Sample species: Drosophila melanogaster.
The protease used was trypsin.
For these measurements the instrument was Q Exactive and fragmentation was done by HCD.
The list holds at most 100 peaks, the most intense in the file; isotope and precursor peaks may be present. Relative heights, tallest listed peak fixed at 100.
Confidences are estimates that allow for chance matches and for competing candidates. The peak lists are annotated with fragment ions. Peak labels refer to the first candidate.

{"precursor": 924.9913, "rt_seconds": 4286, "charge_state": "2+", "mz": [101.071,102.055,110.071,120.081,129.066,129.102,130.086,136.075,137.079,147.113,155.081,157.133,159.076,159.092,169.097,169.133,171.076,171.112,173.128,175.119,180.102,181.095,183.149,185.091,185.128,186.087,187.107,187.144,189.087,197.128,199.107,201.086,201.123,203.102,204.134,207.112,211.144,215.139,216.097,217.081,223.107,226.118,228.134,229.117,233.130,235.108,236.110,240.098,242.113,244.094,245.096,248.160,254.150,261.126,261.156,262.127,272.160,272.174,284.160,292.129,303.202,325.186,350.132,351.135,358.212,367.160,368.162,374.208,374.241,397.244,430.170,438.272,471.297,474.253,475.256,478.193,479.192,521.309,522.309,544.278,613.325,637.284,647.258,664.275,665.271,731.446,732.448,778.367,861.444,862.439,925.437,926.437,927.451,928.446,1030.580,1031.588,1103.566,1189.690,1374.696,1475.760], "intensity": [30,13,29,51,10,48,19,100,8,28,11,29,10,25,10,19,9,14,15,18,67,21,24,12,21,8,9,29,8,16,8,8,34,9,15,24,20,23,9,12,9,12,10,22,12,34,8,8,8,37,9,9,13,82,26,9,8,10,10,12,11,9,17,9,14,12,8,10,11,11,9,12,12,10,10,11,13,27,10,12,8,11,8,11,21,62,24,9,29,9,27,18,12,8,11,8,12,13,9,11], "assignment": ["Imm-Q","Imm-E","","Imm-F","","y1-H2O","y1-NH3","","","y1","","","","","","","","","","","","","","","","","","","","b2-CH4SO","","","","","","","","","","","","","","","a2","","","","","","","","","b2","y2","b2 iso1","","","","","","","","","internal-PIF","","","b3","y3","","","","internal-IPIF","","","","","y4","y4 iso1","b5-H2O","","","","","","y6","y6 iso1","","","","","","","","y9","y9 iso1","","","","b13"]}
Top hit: LM(ox)ITSEQGEIPIFLNK
How sure: almost certain, 99%
Modifications: oxidation on M2
Chemical formula: C83H137N19O26S
Theoretical neutral mass: 1847.9703 Da
Error: -1.2 ppm
Explained intensity: 31%
Cleavages seen: 8 of 15
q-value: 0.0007
Neutral mass: 1847.968 Da